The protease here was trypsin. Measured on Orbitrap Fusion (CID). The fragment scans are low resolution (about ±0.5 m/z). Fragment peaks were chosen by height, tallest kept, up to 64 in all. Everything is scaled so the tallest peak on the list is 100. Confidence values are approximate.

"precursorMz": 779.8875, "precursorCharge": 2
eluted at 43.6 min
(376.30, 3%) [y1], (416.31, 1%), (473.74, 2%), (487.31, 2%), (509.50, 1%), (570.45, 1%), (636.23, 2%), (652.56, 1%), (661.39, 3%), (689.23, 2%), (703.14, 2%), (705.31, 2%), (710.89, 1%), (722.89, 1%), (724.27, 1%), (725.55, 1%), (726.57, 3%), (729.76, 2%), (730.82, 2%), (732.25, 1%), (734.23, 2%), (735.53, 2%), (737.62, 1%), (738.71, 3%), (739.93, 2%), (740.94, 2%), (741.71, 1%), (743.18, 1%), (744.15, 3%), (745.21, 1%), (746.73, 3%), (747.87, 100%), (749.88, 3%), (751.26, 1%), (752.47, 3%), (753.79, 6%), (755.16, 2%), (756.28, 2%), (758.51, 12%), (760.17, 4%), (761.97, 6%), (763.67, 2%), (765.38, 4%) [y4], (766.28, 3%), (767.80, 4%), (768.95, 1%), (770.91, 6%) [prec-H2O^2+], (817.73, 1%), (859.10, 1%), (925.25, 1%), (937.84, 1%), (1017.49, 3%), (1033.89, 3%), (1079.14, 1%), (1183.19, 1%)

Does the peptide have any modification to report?
Yes, namely a TMT 6/10/11-plex tag on the N-terminus, oxidation on M4, carbamidomethylation on C5 and a TMT 6/10/11-plex tag on K9.

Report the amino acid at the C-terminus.
Lysine, K.

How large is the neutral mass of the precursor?
The expression (m/z − 1.00728) × 2 evaluates to 1557.760 Da.

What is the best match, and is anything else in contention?
(tmt)-SVAM(ox)C(cam)EMEK(tmt) (prob. 98%)

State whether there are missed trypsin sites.
No missed sites.

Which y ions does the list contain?
y1 and y4.

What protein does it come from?
Rho-associated protein kinase 1 (ROCK1, Q13464), residues 710 to 718.